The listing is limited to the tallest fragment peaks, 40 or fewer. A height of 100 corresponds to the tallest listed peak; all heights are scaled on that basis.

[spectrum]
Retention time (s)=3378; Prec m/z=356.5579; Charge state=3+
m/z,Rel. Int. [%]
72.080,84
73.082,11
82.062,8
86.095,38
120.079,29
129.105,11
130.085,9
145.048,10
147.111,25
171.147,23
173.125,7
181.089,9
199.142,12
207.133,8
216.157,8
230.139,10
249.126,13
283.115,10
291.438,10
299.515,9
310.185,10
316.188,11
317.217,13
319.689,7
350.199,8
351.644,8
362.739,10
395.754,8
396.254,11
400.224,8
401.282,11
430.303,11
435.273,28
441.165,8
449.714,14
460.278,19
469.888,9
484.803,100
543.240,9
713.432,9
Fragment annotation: 484.803 = y8^2; 72.080 = imm(V); 86.095 = imm(L/I); 435.273 = y7^2; 147.111 = y1; 171.147 = a2; 317.217 = y3; 199.142 = b2; 73.082 = imm(V) 13C; 430.303 = y4; 713.432 = y6; 130.085 = y1-NH3; 319.689 = b5^2
Likeliest peptide: VVRPWLGLK
How sure: 90%
PTMs: none
Error: -12.4 ppm
Cleavages seen: 6 of 8
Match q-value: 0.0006
Source protein: Putative protease Do-like 14 (L484_006670, W9RQ48)
Protein positions: 291-299
Observed mass: 1066.652 Da
Order not shown by the fragments: P4-W5, G7-L8

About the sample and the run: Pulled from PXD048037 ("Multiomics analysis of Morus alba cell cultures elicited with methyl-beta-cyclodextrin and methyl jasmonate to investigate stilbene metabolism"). The sample derives from Morus alba. Sample details: material: suspension culture cells; extract: total protein, phenol extraction, tryptic digest. Digested with trypsin. Run on 6550 iFunnel Q-TOF LC/MS, fragmented with CID.